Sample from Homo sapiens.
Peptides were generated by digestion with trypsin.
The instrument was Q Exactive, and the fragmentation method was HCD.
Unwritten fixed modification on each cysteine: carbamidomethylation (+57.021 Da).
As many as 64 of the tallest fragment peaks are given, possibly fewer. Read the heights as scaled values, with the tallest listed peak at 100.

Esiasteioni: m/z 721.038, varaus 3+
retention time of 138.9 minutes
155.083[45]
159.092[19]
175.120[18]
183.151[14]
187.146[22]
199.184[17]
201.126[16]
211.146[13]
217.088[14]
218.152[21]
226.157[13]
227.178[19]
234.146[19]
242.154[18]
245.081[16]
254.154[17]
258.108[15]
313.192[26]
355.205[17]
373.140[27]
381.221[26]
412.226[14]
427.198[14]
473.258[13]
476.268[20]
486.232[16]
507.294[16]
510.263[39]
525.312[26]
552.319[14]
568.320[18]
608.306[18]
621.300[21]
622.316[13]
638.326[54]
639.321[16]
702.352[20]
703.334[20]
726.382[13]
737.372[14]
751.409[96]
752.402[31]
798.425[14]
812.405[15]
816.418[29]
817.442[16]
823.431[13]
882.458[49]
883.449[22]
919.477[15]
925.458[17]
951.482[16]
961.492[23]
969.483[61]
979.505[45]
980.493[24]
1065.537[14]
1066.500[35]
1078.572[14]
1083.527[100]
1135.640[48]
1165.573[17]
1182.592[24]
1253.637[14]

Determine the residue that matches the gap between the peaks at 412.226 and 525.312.
Peak-to-peak difference 113.086; matches leucine or isoleucine (L/I), residue mass 113.084.

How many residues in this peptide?
Number of residues: 20.

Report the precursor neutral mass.
2160.092 Da; that is (m/z − 1.00728) times 3.

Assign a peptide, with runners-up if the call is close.
GPVTGIFSGYVNSMLQEYAK
Confidence in the match: almost certain, 99%

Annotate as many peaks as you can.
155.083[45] b2
159.092[19] unknown
175.120[18] unknown
183.151[14] unknown
187.146[22] unknown
199.184[17] unknown
201.126[16] y2-NH3
211.146[13] unknown
217.088[14] unknown
218.152[21] y2
226.157[13] a3
227.178[19] unknown
234.146[19] unknown
242.154[18] int(LQ)
245.081[16] unknown
254.154[17] b3
258.108[15] unknown
313.192[26] unknown
355.205[17] b4
373.140[27] unknown
381.221[26] y3
412.226[14] b5
427.198[14] unknown
473.258[13] unknown
476.268[20] unknown
486.232[16] unknown
507.294[16] b6-H2O
510.263[39] y4
525.312[26] b6
552.319[14] unknown
568.320[18] unknown
608.306[18] unknown
621.300[21] y5-NH3
622.316[13] unknown
638.326[54] y5
639.321[16] unknown
702.352[20] unknown
703.334[20] unknown
726.382[13] unknown
737.372[14] unknown
751.409[96] y6
752.402[31] unknown
798.425[14] b9-H2O
812.405[15] unknown
816.418[29] unknown
817.442[16] unknown
823.431[13] unknown
882.458[49] y7
883.449[22] unknown
919.477[15] unknown
925.458[17] unknown
951.482[16] y8-H2O
961.492[23] b10-H2O
969.483[61] y8
979.505[45] b10
980.493[24] unknown
1065.537[14] unknown
1066.500[35] y9-NH3
1078.572[14] b11
1083.527[100] y9
1135.640[48] unknown
1165.573[17] y10-NH3
1182.592[24] y10
1253.637[14] unknown

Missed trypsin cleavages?
No site was missed.

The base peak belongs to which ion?
The peak at m/z 1083.527 is the ion y9, which here means the last 9 residues (NSMLQEYAK), charge 1+.